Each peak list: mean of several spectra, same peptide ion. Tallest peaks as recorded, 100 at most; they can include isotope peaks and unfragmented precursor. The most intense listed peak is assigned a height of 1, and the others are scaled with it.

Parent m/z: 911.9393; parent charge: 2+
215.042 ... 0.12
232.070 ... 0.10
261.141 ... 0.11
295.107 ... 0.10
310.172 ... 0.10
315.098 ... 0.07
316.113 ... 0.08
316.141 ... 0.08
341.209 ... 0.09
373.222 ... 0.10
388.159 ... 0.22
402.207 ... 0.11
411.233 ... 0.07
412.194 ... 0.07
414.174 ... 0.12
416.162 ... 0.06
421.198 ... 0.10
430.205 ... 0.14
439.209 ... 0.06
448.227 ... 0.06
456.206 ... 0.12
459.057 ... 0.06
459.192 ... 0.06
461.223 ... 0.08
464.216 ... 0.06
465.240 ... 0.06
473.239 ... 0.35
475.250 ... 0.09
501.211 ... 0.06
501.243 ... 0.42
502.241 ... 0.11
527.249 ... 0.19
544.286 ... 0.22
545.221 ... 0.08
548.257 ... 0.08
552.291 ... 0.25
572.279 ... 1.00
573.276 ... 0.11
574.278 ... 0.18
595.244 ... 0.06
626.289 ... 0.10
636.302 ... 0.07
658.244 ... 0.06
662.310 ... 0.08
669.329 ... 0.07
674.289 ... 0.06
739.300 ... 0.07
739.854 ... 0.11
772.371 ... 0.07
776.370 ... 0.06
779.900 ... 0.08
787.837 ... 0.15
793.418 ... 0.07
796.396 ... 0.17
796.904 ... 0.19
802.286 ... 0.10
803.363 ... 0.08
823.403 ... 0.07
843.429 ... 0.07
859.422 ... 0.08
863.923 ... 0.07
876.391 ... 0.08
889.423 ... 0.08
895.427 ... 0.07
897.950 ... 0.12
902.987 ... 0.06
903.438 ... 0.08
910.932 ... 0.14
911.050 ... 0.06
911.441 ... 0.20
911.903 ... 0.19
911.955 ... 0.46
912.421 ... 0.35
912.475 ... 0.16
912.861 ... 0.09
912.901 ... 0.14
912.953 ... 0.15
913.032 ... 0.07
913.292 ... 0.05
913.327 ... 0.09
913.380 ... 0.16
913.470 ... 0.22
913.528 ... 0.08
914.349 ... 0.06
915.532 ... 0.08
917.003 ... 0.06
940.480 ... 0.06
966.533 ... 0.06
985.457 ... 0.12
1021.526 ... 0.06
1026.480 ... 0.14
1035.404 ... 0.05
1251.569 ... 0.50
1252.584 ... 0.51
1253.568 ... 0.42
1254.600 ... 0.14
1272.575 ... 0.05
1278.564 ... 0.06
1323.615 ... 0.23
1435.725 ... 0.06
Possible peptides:
#1 AC[Carbamidomethyl]VGLAPENN[Deamidated]MILEYK	likely
#2 AC[Carbamidomethyl]VGLAPEN[Deamidated]NMILEYK	long shot
Positional isomers that this scan does not fully resolve.
Ions assigned for the leading candidate:
- b2, 232.07
- y2, 310.17
- VGLA internal, 341.21
- b4, 388.16
- y3-H2O, 421.20
- C[Carbamidomethyl]VGL internal, 430.21
- y3, 439.21
- a5, 473.24
- b5, 501.24
- b5 13C, 502.24
- a6, 544.29
- y4, 552.29
- b6, 572.28
- b6 13C, 573.28
- y10++, 626.29
- b7, 669.33
- y6, 796.40
- y15++, 876.39
- y10, 1251.57
- y10 13C, 1252.58
- b12-H2O, 1253.57

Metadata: Sample organism: Zea mays. The method of fragmentation was CID.